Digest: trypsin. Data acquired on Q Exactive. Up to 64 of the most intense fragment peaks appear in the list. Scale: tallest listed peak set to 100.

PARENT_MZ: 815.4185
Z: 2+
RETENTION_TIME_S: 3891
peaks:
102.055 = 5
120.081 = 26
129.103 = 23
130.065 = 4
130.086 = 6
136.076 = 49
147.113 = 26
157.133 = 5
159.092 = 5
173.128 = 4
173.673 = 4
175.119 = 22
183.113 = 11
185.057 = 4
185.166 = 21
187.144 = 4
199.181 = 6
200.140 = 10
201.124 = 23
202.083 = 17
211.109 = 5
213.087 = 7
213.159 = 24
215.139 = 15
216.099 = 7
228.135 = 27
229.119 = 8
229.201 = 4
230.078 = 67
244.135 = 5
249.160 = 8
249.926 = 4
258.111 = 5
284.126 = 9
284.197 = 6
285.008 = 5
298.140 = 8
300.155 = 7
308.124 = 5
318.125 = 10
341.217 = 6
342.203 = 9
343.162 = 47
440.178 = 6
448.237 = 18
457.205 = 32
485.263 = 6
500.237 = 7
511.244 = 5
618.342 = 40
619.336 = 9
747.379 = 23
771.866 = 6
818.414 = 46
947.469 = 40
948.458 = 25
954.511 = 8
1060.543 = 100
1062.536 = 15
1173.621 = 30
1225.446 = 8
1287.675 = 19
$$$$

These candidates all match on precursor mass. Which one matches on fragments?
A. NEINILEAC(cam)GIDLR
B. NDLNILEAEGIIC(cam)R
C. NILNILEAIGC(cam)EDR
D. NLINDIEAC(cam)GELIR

B: NDLNILEAEGIIC(cam)R. A count of matched b and y ions gives 1 for A, 12 for B, 3 for C and 7 for D.

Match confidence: 99%
Peak assignments: {"E immonium": 102.06, "y1": 175.12, "int. LN-CO": 200.14, "int. DL-CO": 201.12, "a2": 202.08, "int. LN": 228.14, "int. DL": 229.12, "b2": 230.08, "int. AEG": 258.11, "int. GII": 284.20, "int. EGI": 300.16, "y2-NH3": 318.13, "int. LNI": 341.22, "b3": 343.16, "b4-NH3": 440.18, "y3": 448.24, "b4": 457.21, "y5": 618.34, "y6": 747.38, "y7": 818.41, "y8": 947.47, "y9": 1060.54, "y10": 1173.62, "y11": 1287.68}